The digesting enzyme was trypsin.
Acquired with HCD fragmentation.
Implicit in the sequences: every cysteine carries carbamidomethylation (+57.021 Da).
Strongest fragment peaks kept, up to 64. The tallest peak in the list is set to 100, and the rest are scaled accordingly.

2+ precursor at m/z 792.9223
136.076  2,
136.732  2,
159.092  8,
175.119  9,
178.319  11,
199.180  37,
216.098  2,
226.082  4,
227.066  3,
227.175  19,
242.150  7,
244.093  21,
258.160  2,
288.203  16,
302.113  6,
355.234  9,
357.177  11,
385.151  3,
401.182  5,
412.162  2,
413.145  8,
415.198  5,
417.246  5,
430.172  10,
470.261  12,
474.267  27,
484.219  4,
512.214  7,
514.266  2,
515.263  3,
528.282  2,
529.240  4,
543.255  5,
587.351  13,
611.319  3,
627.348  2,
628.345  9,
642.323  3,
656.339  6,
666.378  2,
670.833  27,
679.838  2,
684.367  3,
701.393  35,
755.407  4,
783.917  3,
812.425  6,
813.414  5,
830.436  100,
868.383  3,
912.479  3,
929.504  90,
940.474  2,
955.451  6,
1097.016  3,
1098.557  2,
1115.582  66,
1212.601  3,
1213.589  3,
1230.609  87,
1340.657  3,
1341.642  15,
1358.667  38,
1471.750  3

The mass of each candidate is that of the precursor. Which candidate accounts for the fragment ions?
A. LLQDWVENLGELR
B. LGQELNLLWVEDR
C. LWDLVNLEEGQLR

Answer: A
Count the b and y ions that match: 18 for A, 2 for B and 6 for C.

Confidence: 99%
Ion assignments: imm W at 159.092, y1 at 175.119, a2 at 199.180, int(QD-CO) at 216.098, b2 at 227.175, int(LQ) at 242.150, int(QD) at 244.093, y2 at 288.203, int(DW) at 302.113, b3 at 355.234, int(LQD) at 357.177, int(DWV) at 401.182, int(WVE) at 415.198, y3 at 417.246, int(QDW) at 430.172, b4 at 470.261, y4 at 474.267, int(QDWV) at 529.240, int(LQDW) at 543.255, y5 at 587.351, a5 at 628.345, b5 at 656.339, y11-H2O 2+ at 670.833, y11 2+ at 679.838, y6-NH3 at 684.367, y6 at 701.393, b6 at 755.407, precursor-H2O 2+ at 783.917, y7-H2O at 812.425, y7-NH3 at 813.414, y7 at 830.436, y8-NH3 at 912.479, y8 at 929.504, y9-NH3 at 1098.557, y9 at 1115.582, y10-H2O at 1212.601, y10-NH3 at 1213.589, y10 at 1230.609, y11-H2O at 1340.657, y11-NH3 at 1341.642, y11 at 1358.667, y12 at 1471.750